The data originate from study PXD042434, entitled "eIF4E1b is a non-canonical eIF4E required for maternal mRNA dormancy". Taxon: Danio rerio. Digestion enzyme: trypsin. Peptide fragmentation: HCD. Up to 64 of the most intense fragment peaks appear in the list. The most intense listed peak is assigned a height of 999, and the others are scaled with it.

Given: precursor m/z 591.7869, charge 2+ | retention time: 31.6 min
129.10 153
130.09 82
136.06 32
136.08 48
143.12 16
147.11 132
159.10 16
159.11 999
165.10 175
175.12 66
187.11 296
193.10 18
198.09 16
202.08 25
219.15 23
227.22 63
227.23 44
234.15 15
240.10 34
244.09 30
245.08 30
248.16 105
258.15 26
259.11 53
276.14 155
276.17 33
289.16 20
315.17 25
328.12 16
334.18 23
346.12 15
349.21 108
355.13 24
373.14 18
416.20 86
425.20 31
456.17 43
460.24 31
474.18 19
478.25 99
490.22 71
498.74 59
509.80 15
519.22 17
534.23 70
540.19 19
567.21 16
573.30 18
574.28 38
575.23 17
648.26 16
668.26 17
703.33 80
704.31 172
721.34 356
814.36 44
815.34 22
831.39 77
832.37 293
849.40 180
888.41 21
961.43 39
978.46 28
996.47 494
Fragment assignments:
ion	m/z
y1 +K	147.11
y2 +T	248.16
y3 +T	349.21
y4 +E	478.25
y6 +QD	721.34
y7 +Q	849.40
y7++	425.20
y8 +F	996.47
y8++	498.74
b2 +SV	187.11
b3 +F	334.18
y1-H2O	129.10
y1-NH3	130.09
y4-H2O	460.24
y6-H2O	703.33
y6-NH3	704.31
y7-H2O	831.39
y7-NH3	832.37
y7-H2O++	416.20
y8-H2O	978.46
y8-NH3++	490.22
a2	159.11
internal QD	244.09
internal DE	245.08
internal FQ	276.14
internal DET-H2O	328.12
internal DET	346.12
internal QDE-H2O	355.13
internal QDE	373.14
internal QDET	474.18
internal FQQD	519.22
Putative peptide: SVFQQDETTK
Match probability: 99%
Alternatives: none
PTMs: none
Formula: C50H79N13O20
Monoisotopic mass: 1181.5564 Da
Precursor error: +2.4 ppm
Intensity explained: 79%
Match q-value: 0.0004
Protein match: Adenosine deaminase domain-containing protein 1 isoform X1 (adad1, A0AB32T4D5)
Order taken from the database: S1-V2, Q5-D6